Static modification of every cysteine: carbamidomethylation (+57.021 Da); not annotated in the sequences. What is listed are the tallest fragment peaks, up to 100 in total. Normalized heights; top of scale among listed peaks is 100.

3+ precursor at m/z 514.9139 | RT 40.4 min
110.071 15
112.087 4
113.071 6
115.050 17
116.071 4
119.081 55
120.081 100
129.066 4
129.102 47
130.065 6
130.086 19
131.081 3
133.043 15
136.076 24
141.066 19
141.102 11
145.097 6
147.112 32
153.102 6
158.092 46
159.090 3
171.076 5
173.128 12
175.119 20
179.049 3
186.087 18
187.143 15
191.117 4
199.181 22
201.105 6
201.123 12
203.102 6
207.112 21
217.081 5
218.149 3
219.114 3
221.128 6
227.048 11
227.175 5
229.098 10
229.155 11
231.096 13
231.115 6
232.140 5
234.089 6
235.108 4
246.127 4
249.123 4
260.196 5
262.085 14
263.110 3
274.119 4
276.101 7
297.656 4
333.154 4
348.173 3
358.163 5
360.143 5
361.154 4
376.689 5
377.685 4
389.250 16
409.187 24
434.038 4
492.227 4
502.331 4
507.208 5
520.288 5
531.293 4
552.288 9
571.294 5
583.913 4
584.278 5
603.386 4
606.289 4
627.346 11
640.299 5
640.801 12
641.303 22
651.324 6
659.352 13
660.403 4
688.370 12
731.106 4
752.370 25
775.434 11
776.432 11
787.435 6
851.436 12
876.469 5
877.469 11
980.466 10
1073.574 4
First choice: NAFTEEVTK(+114.04)SM(+15.99)R
ID confidence: very high
Other candidates: nothing close
Modifications: a diglycine remnant of ubiquitin on K9 and oxidation on M11
Theoretical neutral mass: 1541.7144 Da
Precursor mass error: +3.5 ppm
Share of listed intensity explained: 28%
Backbone bonds with an ion: 7 of 11
Protein match: Dehydrogenase/reductase SDR family member 7 (Dhrs7, Q9CXR1)
Position in protein: 244-255
Organism: Mus musculus
Neutral mass: 1541.720 Da
Order taken from the database: N1-A2, T4-E6, S10-M11
Assigned peaks:
112.087  immonium R-NH3
120.081  immonium F
158.092  a2
175.119  y1
186.087  b2
333.154  b3
358.163  int(EEV)
376.689  y5 2+
409.187  y3
507.208  int(FTEE)
651.324  y4
688.370  y5-CH4SO
752.370  y5
787.435  y6-CH4SO
851.436  y6

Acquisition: The sample under study is from Mus musculus. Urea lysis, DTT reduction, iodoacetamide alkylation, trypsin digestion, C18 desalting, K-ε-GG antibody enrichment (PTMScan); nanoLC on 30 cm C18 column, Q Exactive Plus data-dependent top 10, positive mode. Experimental condition: material: macrophages; treatment: vehicle (PBS); extract: K-ε-GG ubiquitin remnant peptide enrichment. The protease used was trypsin. Fragmentation method: HCD.